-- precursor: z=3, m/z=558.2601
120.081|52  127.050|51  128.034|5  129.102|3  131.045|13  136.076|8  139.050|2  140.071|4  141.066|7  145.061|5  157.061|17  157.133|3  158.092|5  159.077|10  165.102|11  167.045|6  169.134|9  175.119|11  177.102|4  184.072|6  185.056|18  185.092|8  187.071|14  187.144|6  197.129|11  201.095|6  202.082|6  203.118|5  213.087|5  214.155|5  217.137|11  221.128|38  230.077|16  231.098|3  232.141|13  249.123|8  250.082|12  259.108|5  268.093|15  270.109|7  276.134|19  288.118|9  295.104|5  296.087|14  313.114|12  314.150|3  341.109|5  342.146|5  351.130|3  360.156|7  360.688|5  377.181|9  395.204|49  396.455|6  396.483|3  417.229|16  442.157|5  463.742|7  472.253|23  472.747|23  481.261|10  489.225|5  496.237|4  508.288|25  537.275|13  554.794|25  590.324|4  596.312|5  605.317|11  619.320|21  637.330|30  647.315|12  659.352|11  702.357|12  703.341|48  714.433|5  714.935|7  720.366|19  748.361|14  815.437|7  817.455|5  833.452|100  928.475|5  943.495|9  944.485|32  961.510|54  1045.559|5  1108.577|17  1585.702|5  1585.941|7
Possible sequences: unassigned
Observed mass: 1671.758 Da

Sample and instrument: Origin (species): Rattus norvegicus. Experimental condition: method: nanoLC-MS/MS, data-dependent acquisition, label-free. Proteins were subjected to digestion with trypsin.